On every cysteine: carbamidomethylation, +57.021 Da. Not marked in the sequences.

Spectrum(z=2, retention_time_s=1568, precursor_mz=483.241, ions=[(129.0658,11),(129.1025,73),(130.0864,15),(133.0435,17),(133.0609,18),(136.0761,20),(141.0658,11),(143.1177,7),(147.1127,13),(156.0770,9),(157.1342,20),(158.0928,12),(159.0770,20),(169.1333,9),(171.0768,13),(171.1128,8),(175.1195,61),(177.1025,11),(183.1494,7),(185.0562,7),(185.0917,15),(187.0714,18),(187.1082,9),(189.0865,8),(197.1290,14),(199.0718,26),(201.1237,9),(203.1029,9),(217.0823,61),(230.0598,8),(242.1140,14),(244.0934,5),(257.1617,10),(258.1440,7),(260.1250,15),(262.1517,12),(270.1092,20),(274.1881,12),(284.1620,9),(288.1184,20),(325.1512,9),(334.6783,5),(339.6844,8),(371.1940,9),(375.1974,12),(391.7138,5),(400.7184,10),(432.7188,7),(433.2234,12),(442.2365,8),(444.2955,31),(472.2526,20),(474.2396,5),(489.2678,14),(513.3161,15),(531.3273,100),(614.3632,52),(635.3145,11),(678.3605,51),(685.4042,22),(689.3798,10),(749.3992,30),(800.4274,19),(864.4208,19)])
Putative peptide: TN(+0.98)AM(+15.99)SGLVR [very strong, 99%]
Elemental formula: C38H68N12O15S; Calculated monoisotopic mass: 964.4648 Da; Matched intensity: 60%; Backbone bonds with an ion: 7 of 8; Source protein: Phakinin (BFSP2, Q13515); Location: 44-52; Organism: Homo sapiens; Precursor neutral mass: 964.467 Da; Order taken from the database: G6-L7
Fragment assignments: 143.1177 internal-GL-CO, 158.0928 y1-NH3, 159.0770 internal-N(+0.98)A-CO, 171.1128 internal-GL, 175.1195 y1, 187.0714 internal-N(+0.98)A, 189.0865 a2, 199.0718 b2-H2O, 217.0823 b2, 257.1617 y2-NH3, 258.1440 internal-SGL, 260.1250 a3, 270.1092 b3-H2O, 274.1881 y2, 288.1184 b3, 339.6844 y6++, 375.1974 y7++, 400.7184 y8-CH4SO++, 432.7188 y8++, 444.2955 y4, 474.2396 precursor-H2O++, 513.3161 y5-H2O, 531.3273 y5, 614.3632 y6-CH4SO, 678.3605 y6, 685.4042 y7-CH4SO, 749.3992 y7, 800.4274 y8-CH4SO, 864.4208 y8

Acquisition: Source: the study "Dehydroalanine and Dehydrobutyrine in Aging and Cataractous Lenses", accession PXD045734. The sample is from Homo sapiens. Sample conditions: material: lens fiber cells; extract: urea-insoluble fraction; lens region: cortex. Proteins were proteolysed with trypsin. Tandem mass spectra were obtained on Q Exactive by means of HCD fragmentation.